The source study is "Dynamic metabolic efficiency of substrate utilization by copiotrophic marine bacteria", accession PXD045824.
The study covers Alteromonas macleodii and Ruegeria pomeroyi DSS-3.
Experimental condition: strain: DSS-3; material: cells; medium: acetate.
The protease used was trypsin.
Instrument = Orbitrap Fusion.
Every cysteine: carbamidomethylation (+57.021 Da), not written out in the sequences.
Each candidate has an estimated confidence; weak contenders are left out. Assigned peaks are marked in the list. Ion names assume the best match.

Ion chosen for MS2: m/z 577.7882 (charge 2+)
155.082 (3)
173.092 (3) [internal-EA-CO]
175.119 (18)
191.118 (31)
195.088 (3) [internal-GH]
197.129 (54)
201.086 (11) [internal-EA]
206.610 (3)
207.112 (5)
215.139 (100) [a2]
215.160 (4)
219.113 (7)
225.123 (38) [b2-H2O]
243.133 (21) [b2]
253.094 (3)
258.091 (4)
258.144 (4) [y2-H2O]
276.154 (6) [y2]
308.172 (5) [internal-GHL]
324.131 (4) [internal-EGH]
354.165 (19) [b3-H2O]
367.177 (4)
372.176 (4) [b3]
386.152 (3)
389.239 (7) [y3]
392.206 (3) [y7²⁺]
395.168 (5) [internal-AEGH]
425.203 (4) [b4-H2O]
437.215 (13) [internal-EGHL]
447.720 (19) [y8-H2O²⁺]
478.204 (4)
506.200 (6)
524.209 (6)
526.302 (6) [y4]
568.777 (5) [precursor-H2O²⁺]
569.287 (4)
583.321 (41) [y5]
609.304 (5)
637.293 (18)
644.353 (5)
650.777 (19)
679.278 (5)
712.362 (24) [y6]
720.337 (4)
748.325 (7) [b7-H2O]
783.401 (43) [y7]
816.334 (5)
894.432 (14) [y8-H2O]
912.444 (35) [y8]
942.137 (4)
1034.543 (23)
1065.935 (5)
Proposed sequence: ELEAEGHLEK (confident, 99%)
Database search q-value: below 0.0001
From protein: Ribonuclease R (rnr, Q5LN82)
Location: 46-55
Taxon: Ruegeria pomeroyi
Stretches of unproven order: E1-L2, E9-K10